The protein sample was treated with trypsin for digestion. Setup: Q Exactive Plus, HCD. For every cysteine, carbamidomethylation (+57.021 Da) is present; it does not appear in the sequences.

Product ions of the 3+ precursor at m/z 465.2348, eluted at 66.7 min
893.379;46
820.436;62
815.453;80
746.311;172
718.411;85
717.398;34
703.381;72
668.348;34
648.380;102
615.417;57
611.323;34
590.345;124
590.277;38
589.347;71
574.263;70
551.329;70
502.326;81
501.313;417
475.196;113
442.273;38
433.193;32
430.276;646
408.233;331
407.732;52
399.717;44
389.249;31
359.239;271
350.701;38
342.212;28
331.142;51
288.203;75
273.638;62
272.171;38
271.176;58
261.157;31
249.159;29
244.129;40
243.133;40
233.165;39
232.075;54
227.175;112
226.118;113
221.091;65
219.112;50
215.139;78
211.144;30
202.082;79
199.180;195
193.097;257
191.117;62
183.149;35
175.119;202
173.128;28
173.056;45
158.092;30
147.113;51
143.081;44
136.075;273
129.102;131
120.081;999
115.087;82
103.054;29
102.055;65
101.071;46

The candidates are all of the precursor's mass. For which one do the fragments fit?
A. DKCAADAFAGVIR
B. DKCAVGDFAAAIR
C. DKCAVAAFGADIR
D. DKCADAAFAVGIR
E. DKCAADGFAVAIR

B

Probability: 98%
Interpreted peaks:
115.087 → int. AA-CO
120.081 → Imm-F
143.081 → int. AA
158.092 → y1-NH3
173.056 → int. GD
175.119 → y1
191.117 → int. FA-CO
219.112 → int. FA
226.118 → b2-H2O
232.075 → int. CA
244.129 → b2
271.176 → y2-NH3
288.203 → y2
331.142 → int. CAV
342.212 → y3-NH3
359.239 → y3
430.276 → y4
475.196 → b4
501.313 → y5
574.263 → b5
648.380 → y6
746.311 → b7
820.436 → y8
893.379 → b8